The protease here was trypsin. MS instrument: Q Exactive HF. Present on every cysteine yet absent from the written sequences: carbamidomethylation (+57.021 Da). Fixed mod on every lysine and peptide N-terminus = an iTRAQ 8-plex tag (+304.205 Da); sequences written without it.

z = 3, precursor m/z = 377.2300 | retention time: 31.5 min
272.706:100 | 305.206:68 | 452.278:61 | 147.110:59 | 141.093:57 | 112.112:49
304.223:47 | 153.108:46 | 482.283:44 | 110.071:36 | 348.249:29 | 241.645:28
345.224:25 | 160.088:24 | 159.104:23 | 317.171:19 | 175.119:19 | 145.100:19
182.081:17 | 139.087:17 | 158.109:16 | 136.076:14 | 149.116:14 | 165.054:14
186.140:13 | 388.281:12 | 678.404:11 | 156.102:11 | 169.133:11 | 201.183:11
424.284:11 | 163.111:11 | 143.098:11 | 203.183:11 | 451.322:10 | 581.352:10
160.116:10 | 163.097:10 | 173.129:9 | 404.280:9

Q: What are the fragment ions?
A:
y1 +R: 175.119
y3 +GL: 345.224
y4 +H: 482.283
y4^2+: 241.645
y5 +V: 581.352
y6 +P: 678.404
b1 +F: 452.278
a1: 424.284
imm H: 110.071

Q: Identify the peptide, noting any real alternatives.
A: FPVHGLR [98%]

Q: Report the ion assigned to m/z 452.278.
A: m/z 452.278: b1, the first residue (F), charge 1+.

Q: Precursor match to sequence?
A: Compared with the calculated m/z (377.2310), the error amounts to -2.6 ppm.

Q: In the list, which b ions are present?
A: b1.

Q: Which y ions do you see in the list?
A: y1, y3, y4, y5 and y6.